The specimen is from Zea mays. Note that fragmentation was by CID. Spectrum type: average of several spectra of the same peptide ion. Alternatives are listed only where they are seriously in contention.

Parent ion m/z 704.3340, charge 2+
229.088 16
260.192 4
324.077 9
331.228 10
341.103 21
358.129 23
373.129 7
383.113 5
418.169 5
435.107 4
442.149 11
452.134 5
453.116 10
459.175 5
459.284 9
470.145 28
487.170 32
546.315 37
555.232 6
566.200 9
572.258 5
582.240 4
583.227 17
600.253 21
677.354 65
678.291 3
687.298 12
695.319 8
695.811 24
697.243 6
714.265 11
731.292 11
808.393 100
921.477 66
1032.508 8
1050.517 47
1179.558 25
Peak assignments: 808.393 y7; 921.477 y8; 677.354 y6; 1050.517 y9; 546.315 y5; 487.170 b4; 470.145 b4-NH3; 1179.558 y10; 695.811 precursor-NH3++; 358.129 b3; 341.103 b3-NH3; 600.253 b5; 583.227 b5-NH3; 229.088 b2; 714.265 b6-NH3; 731.292 b6; 331.228 y3; 459.284 y4; 1032.508 y9-H2O; 695.319 precursor-H2O++; 373.129 int. NEE; 572.258 a5; 418.169 int. MSQA; 459.175 a4; 582.240 b5-H2O; 260.192 y2
Top candidate: NNEELMMSQAIK, high, 99%
Modifications: none
Chemical formula: C57H98N16O21S2
Intensity explained: 88%
Cleavages seen: 9 of 11
Order not fixed by the main ion series: I11-K12